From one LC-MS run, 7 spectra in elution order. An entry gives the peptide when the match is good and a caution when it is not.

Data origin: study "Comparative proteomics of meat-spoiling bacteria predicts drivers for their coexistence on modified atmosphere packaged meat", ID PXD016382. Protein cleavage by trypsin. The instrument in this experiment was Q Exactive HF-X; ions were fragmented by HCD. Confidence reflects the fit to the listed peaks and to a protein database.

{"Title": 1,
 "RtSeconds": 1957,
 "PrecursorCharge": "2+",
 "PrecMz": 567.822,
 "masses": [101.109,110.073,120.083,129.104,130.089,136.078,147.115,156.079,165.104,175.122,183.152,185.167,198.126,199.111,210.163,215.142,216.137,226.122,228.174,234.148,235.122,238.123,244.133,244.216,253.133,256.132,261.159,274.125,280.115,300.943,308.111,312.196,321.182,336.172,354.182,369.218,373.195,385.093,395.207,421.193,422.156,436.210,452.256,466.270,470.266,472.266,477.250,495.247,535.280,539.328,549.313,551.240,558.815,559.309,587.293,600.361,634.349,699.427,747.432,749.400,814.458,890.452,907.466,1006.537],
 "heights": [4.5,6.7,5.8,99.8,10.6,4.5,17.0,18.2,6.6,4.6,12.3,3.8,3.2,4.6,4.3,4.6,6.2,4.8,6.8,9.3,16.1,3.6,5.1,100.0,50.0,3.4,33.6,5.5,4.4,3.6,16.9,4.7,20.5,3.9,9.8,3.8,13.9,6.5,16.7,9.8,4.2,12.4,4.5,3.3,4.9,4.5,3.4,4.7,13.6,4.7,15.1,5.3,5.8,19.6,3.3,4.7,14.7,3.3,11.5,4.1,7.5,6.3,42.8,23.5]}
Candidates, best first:
#1 KVC[+57.0215]LVVDSSK | 99%
Calculated mass: 1133.6114 Da
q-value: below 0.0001
What each peak is: 129.104 -> y1-H2O, 907.466 -> y8, 1006.537 -> y9, 321.182 -> y3, 559.309 -> parent-NH3++, 147.115 -> y1, 634.349 -> y6, 373.195 -> int. VC[+57.0215]L, 535.280 -> y5, 436.210 -> y4, 747.432 -> y7, 130.089 -> y1-NH3, 234.148 -> y2, 814.458 -> b7, 228.174 -> b2, 216.137 -> y2-H2O, 558.815 -> parent-H2O++, 600.361 -> b5, 472.266 -> int. VC[+57.0215]LV, 101.109 -> a1, 210.163 -> b2-H2O, 699.427 -> b6

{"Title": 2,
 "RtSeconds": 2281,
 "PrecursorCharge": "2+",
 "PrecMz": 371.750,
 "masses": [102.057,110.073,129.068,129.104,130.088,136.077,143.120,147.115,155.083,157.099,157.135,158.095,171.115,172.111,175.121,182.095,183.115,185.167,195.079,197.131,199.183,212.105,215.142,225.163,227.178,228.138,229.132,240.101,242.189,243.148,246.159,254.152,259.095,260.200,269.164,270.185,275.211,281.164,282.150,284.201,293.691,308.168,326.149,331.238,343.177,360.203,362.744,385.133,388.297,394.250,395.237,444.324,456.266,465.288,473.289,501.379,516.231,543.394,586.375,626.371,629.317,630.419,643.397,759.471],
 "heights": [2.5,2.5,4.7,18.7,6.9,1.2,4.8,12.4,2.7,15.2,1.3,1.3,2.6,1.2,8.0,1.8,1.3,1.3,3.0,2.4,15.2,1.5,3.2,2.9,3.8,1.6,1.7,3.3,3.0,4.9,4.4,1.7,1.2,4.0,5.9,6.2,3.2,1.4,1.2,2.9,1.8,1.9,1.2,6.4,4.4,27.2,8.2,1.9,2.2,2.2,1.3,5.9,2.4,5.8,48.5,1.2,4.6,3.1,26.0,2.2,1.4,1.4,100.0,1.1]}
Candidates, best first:
#1 QAVLAIK | 90%
Calculated mass: 741.4749 Da
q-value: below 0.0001
What each peak is: 129.104 -> y1-H2O, 147.115 -> y1, 362.744 -> parent-H2O++, 130.088 -> y1-NH3, 331.238 -> y3, 444.324 -> y4, 465.288 -> b5-H2O, 260.200 -> y2, 543.394 -> y5, 242.189 -> y2-H2O, 394.250 -> b4-H2O, 182.095 -> b2-H2O, 281.164 -> b3-H2O, 395.237 -> b4-NH3, 172.111 -> a2, 282.150 -> b3-NH3

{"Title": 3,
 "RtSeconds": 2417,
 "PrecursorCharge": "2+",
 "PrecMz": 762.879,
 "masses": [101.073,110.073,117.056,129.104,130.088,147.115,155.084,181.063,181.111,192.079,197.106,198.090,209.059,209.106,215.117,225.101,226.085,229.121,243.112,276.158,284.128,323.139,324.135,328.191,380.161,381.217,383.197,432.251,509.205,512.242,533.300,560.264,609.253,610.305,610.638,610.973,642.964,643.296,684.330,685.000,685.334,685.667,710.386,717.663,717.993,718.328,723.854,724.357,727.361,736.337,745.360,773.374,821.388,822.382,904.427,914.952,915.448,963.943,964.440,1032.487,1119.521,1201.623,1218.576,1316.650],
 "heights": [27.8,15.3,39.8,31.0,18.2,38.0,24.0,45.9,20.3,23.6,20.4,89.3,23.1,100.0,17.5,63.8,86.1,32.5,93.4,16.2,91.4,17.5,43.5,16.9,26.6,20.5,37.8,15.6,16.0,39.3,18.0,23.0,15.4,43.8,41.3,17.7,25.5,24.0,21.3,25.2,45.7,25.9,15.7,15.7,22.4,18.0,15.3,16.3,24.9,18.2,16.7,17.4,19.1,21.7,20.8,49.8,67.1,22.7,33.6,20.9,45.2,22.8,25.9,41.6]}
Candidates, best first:
#1 AHDYQTYLTGVEK | 99%
Calculated mass: 1523.7256 Da
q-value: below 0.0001
What each peak is: 209.106 -> b2, 324.135 -> b3, 1316.650 -> y11, 147.115 -> y1, 129.104 -> y1-H2O, 101.073 -> imm Q, 727.361 -> y12++, 1201.623 -> y10, 181.111 -> a2, 130.088 -> y1-NH3, 533.300 -> y5, 276.158 -> y2, 432.251 -> y4, 110.073 -> imm H

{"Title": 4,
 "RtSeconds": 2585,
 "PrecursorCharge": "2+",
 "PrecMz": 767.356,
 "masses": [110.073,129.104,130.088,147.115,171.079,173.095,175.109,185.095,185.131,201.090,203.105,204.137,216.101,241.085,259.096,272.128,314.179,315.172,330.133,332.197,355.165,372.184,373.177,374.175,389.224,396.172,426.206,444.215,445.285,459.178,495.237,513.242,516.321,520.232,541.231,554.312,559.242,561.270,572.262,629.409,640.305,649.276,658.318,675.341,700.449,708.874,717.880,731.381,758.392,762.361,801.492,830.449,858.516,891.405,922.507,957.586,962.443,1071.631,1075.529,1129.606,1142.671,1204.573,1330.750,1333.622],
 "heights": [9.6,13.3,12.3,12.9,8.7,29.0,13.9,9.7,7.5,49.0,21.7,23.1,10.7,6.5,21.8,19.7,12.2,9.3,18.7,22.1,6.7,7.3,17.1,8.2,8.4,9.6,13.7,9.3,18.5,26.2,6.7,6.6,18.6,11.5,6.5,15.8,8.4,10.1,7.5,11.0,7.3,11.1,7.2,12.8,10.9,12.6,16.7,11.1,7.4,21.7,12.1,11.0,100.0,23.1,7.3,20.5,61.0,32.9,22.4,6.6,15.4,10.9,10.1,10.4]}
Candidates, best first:
#1 AEEEIAELEDEEK | 99%
Calculated mass: 1532.6730 Da
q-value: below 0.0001
Protein match: Ribosome-binding ATPase YchF (ychF, A0A2R8A441)
What each peak is: 962.443 -> y8, 201.090 -> b2, 173.095 -> a2, 459.178 -> b4, 891.405 -> y7, 1075.529 -> y9, 762.361 -> y6, 330.133 -> b3, 129.104 -> y1-H2O, 147.115 -> y1, 130.088 -> y1-NH3, 520.232 -> y4, 649.276 -> y5, 1204.573 -> y10, 1333.622 -> y11, 572.262 -> b5, 372.184 -> int. EEI
Apparently also in the isolation window: TTSTANVGTALALQGK (2+, m/z 766.93): 203.105 -> b2, 204.137 -> y2, 332.197 -> y3, 445.285 -> y4, 516.321 -> y5, 629.409 -> y6, 675.341 -> b7, 700.449 -> y7, 801.492 -> y8, 858.516 -> y9, 957.586 -> y10, 1071.631 -> y11, 1142.671 -> y12, 1330.750 -> y14

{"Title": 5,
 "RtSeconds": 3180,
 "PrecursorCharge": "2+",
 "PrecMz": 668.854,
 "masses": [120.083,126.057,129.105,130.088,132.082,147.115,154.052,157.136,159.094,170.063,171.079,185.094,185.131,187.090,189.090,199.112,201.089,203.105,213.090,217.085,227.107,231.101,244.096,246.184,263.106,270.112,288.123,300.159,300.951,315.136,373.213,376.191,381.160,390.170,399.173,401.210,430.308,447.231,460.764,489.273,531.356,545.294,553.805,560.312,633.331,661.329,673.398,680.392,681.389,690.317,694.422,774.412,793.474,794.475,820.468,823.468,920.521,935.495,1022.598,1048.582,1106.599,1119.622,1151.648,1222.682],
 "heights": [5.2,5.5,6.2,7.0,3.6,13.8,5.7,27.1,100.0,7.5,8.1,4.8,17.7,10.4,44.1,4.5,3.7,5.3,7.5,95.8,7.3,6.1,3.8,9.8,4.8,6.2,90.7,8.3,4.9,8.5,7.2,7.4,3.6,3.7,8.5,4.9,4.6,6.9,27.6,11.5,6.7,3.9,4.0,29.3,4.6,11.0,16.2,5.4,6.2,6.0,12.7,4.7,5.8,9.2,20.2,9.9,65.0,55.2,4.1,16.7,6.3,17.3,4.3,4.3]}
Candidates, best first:
#1 ETWPEYTGLIK | 99%
Calculated mass: 1335.6711 Da
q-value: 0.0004
Protein match: Carbamoyl-phosphate synthase small subunit (CKN69_01940, A0A5F0MX12)
What each peak is: 159.094 -> imm W, 920.521 -> y8, 460.764 -> y8++, 147.115 -> y1, 694.422 -> y6, 661.329 -> int. PEYTGL, 823.468 -> y7, 399.173 -> b3-H2O, 213.090 -> b2-H2O, 130.088 -> y1-NH3, 531.356 -> y5, 1106.599 -> y9, 129.105 -> y1-H2O, 231.101 -> b2, 203.105 -> a2, 430.308 -> y4, 553.805 -> y9++, 545.294 -> y9-NH3++, 390.170 -> int. PEY
Apparently also in the isolation window: SEAIDFIANEVK (2+, m/z 668.34): 217.085 -> b2, 246.184 -> y2, 288.123 -> b3, 401.210 -> b4, 489.273 -> y4, 560.312 -> y5, 673.398 -> y6, 820.468 -> y7, 935.495 -> y8, 1048.582 -> y9, 1119.622 -> y10

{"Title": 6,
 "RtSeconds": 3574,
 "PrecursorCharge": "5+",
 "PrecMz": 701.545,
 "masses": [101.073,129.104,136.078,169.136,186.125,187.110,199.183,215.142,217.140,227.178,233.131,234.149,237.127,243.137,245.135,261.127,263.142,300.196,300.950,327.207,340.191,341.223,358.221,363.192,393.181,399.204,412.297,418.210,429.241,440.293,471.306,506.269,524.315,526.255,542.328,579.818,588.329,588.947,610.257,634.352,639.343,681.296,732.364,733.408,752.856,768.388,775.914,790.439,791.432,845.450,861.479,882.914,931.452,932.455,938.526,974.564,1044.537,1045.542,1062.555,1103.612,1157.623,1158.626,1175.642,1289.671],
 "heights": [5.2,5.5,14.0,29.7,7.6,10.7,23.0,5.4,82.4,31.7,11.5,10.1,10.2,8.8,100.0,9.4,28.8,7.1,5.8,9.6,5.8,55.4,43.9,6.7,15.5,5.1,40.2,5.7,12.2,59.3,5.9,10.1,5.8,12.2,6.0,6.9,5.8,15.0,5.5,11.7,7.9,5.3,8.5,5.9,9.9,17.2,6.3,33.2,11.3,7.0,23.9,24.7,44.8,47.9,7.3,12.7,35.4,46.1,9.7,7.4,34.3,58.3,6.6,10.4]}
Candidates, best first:
#1 TYQLPELPYAYDALTPYIDEETMHLHHDK | 90%
Calculated mass: 3502.6391 Da
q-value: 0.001
What each peak is: 882.914 -> y14++, 393.181 -> b3, 588.947 -> y14+++, 136.078 -> imm Y, 237.127 -> a2, 506.269 -> b4, 752.856 -> y12++, 732.364 -> b6, 845.450 -> b7, 129.104 -> y1-H2O, 101.073 -> imm Q, 399.204 -> y3
Apparently also in the isolation window: IMILYELYESK (2+, m/z 701.38): 234.149 -> y2, 245.135 -> b2, 358.221 -> b3, 363.192 -> y3, 471.306 -> b4, 526.255 -> y4, 639.343 -> y5, 768.388 -> y6, 931.452 -> y7, 1044.537 -> y8, 1157.623 -> y9

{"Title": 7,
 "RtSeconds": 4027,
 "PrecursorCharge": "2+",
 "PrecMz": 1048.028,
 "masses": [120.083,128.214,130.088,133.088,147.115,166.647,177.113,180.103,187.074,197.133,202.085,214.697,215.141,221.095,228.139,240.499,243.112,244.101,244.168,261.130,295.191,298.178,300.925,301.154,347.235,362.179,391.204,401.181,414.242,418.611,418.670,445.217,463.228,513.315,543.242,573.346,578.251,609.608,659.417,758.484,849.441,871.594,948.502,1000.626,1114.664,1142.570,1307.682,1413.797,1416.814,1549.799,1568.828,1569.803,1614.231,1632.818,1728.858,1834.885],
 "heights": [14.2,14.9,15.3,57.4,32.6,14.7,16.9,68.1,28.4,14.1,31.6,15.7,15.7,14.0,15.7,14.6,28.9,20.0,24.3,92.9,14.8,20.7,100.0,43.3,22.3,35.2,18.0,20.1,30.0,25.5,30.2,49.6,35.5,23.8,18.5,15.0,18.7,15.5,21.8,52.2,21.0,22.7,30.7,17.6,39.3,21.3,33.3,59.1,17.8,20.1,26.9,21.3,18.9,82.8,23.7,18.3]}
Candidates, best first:
#1 IM[+15.9949]TTPDIDLMVLDVMM[+15.9949]PK | 80%
#2 IM[+15.9949]TTPDIDLMVLDVM[+15.9949]MPK | 10%
Protein match: DNA-binding response regulator (CKN69_02340, A0A2R8A4P0)
What each peak is (top candidate): 261.130 -> b2, 1632.818 -> y14, 445.217 -> b4-H2O, 463.228 -> b4, 362.179 -> b3, 147.115 -> y1, 948.502 -> y8, 1568.828 -> y14-CH4SO, 244.168 -> y2, 298.178 -> b3-CH4SO, 391.204 -> y3, 130.088 -> y1-NH3